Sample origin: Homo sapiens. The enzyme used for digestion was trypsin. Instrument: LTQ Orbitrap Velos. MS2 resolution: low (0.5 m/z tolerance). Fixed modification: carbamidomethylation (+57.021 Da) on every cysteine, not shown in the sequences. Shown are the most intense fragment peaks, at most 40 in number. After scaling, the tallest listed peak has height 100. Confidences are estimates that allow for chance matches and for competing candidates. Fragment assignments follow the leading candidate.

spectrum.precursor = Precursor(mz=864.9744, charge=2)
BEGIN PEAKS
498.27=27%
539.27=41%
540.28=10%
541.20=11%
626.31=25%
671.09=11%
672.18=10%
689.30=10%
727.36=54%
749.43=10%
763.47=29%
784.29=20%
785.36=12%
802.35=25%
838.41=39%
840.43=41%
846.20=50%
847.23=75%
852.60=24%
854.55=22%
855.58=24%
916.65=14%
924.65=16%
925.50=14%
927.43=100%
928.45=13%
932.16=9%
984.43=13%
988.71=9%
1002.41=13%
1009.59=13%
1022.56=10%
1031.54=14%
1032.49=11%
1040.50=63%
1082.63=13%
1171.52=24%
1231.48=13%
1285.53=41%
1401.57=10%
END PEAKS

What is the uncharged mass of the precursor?
Neutral mass = 2 × (m/z − 1.00728) = 1727.934 Da.

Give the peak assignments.
498.27 -> y4; 626.31 -> y5 +Q; 727.36 -> y6 +T; 840.43 -> y7 +L; 927.43 -> y8 +S; 1040.50 -> y9 +L; 1171.52 -> y10 +M; 1285.53 -> y11 +N; 689.30 -> b7; 802.35 -> b8 +L; 1002.41 -> b10 +SL; 1231.48 -> b12 +TQ; 1401.57 -> b14 +GL; 1022.56 -> y9-H2O; 541.20 -> b6-NH3; 784.29 -> b8-H2O; 984.43 -> b10-H2O; 785.36 -> b8-H2O+i; 928.45 -> y8+i

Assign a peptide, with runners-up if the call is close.
- VSGSINMLSLTQGLFR[Label:13C(6)]	99%

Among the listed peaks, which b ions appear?
b7, b8, b10, b12 and b14.